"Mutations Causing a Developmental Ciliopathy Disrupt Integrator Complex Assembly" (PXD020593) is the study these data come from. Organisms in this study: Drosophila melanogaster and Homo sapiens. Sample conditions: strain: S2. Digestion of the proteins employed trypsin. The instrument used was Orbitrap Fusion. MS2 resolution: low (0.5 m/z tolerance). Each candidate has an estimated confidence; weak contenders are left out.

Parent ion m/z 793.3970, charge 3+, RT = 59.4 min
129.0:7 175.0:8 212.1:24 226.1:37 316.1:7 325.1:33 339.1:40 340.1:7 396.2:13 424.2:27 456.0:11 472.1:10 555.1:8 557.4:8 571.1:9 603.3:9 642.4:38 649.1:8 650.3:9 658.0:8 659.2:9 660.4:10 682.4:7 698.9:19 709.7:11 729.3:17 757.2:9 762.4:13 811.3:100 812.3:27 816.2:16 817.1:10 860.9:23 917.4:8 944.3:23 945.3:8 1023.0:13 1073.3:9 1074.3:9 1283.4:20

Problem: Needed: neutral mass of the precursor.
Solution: In daltons, 2377.169, from (m/z − 1.00728) × 3.

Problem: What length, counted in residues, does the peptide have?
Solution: 23 amino acid residues.

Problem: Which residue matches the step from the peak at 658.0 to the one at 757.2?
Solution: The interval measures 99.2 and matches valine (V), residue mass 99.1.

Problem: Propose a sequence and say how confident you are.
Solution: DSMPNLVPQLPIEGASSASATHR
Match confidence: very high

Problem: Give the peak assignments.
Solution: 175.0 y1 | 316.1 b3-H2O | 396.2 y3-NH3 or y12 3+ | 571.1 y5 | 642.4 y13 2+ or y6 | 650.3 y19 3+ | 658.0 b6 | 682.4 y20 3+ | 698.9 y14 2+ | 729.3 y7 | 757.2 b7 | 811.3 y16 2+ | 816.2 y8 | 817.1 y8 M+1 | 860.9 y17 2+ | 917.4 y18 2+ | 944.3 y10 | 945.3 y10 M+1 | 1023.0 y20 2+ | 1073.3 y11 | 1283.4 y13

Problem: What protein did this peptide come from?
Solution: Integrator complex subunit 4 (IntS4, Q9W3E1, Drosophila melanogaster), residues 635 to 657.

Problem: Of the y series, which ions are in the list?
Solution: y1, y5, y7, y8, y10, y11, y13, y14, y16, y17, y18, y19 and y20.

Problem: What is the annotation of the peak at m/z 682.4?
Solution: mz=682.4; ion=y20 3+; description=the last 20 residues (PNLVPQLPIEGASSASATHR), charge 3+